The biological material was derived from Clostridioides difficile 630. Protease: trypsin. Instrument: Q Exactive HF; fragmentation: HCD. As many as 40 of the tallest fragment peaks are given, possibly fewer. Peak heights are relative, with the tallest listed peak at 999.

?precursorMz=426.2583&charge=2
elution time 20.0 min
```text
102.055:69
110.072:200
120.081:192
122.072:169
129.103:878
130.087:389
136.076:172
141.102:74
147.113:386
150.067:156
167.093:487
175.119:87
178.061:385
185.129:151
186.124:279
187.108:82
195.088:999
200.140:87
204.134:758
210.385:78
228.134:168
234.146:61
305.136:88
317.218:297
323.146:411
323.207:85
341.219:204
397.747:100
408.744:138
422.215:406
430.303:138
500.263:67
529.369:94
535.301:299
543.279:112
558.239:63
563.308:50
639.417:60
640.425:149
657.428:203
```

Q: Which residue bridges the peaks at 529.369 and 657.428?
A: The difference is 128.059, which corresponds to glutamine (Q), residue mass 128.059.

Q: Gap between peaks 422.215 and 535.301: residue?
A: The difference is 113.086, which corresponds to leucine or isoleucine (L/I), residue mass 113.084.

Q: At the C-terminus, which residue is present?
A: The residue is lysine (K).

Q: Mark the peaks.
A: 147.113 (y1 +K) | 204.134 (y2 +G) | 317.218 (y3 +I) | 430.303 (y4 +L) | 529.369 (y5 +V) | 657.428 (y6 +Q) | 397.747 (y7(2+) +H) | 195.088 (b2 +GH) | 323.146 (b3 +Q) | 422.215 (b4 +V) | 535.301 (b5 +L) | 129.103 (y1-H2O) | 130.087 (y1-NH3) | 186.124 (y2-H2O) | 187.108 (y2-NH3) | 305.136 (b3-H2O) | 167.093 (a2) | 200.140 (int QV-CO) | 228.134 (int QV) | 341.219 (int QVL) | 110.072 (imm H)

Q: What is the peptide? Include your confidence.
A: GHQVLIGK
Confidence in the match: secure, 99%
Not ruled out: none found